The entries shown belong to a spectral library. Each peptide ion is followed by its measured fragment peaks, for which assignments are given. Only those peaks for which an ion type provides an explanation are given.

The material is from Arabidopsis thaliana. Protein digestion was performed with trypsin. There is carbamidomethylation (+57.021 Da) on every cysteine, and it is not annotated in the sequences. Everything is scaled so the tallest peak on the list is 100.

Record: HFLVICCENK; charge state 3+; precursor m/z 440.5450
peak 147.112 7 = y1+
peak 244.129 5 = y2-NH3+
peak 246.126 4 = internal IC-CO
peak 257.139 12 = a2+
peak 261.156 24 = y2+
peak 262.085 4 = internal CE-CO
peak 274.121 3 = internal IC
peak 285.134 49 = b2+
peak 290.080 6 = internal CE
peak 321.068 11 = internal CC
peak 355.633 8 = y5++
peak 372.187 11 = y3-H2O+
peak 380.207 47 = b3-H2O+
peak 390.199 8 = y3+
peak 398.218 59 = b3+
peak 404.122 3 = internal CEN
peak 450.110 11 = internal CCE
peak 469.291 17 = a4+
peak 497.286 100 = b4+
peak 533.202 5 = y4-NH3+
peak 550.228 40 = y4+
peak 564.152 3 = internal CCEN
peak 582.375 4 = a5+
peak 610.369 17 = b5+
peak 692.246 3 = y5-H2O+
peak 693.234 10 = y5-NH3+
peak 710.258 60 = y5+
peak 823.341 10 = y6+
Match confidence: 99%

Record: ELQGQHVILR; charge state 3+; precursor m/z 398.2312
peak 158.092 8 = y1-NH3+
peak 175.119 45 = y1+
peak 186.087 14 = internal QG
peak 209.139 6 = internal HV-CO
peak 215.139 32 = a2+
peak 225.123 22 = b2-H2O+
peak 237.134 9 = internal HV
peak 271.176 6 = y2-NH3+
peak 288.203 26 = y2+
peak 319.211 58 = y5++
peak 323.145 11 = internal GQH
peak 353.181 10 = b3-H2O+
peak 374.729 14 = y6-NH3++
peak 401.286 67 = y3+
peak 403.238 8 = y7-NH3++
peak 411.750 53 = y7++
peak 467.268 100 = y8-NH3++
peak 500.355 65 = y4+
peak 637.414 47 = y5+
Match confidence: 99%